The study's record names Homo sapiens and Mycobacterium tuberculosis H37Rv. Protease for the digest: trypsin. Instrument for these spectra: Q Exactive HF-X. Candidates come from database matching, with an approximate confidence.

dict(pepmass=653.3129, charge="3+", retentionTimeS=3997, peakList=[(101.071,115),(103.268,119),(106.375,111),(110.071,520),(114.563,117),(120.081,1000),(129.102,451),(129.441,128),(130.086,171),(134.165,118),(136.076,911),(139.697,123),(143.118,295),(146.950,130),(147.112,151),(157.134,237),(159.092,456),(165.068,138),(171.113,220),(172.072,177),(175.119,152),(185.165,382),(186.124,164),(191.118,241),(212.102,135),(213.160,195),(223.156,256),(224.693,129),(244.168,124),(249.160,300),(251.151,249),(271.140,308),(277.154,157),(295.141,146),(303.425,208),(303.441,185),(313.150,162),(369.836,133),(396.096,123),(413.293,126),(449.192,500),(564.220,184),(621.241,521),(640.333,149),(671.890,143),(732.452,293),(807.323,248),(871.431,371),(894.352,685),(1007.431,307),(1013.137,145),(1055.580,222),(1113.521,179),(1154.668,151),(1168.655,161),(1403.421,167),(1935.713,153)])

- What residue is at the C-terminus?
  The residue is arginine (R).

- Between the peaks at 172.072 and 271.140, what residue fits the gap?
  The interval measures 99.068 and matches valine (V), residue mass 99.068.

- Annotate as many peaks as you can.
  136.08 immonium Y | 159.09 immonium W | 172.07 b2 | 175.12 y1 | 271.14 b3 | 449.19 y4 | 564.22 y5 | 621.24 y6 | 807.32 y7 | 894.35 y8 | 1007.43 y9

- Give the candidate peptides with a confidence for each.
  NGVAYLYGIISWGDGC[Carbamidomethyl]GR
Conf.: confident, 99%

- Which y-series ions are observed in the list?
  y1, y4, y5, y6, y7, y8 and y9.

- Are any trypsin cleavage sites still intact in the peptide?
  No.